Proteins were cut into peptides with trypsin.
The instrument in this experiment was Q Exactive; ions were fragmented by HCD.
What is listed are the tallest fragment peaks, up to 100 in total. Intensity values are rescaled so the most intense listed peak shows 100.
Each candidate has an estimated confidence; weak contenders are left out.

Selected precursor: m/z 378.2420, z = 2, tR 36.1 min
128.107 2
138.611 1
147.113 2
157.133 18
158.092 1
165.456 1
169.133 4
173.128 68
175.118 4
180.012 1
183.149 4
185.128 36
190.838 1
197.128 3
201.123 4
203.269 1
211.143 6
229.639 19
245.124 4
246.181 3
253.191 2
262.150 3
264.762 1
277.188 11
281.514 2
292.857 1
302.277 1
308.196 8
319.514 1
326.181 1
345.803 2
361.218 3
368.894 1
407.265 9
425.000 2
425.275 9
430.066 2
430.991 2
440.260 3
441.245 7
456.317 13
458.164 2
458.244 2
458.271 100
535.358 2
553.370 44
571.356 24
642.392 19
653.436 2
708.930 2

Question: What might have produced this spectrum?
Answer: IAIPVSR, 0.99

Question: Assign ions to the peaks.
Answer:
157.133: a(2)+
158.092: y(1)-NH3+
169.133: internal PV-CO
175.118: y(1)+
183.149: internal IP-CO
185.128: b(2)+
197.128: internal PV
211.143: internal IP
229.639: y(4)++
245.124: y(2)-NH3+
262.150: y(2)+
361.218: y(3)+
440.260: y(4)-H2O+
441.245: y(4)-NH3+
458.271: y(4)+
571.356: y(5)+
642.392: y(6)+

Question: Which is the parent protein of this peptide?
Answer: CARDB domain-containing protein (THSYN_09635, A0A2K8UGR2), residues 98 to 104.

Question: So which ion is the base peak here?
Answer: m/z 458.271 is y(4)+: the last 4 residues (PVSR), charge 1+.

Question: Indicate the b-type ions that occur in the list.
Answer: b2.

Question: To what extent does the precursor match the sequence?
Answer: The error is -0.9 ppm, given a calculated m/z of 378.2423.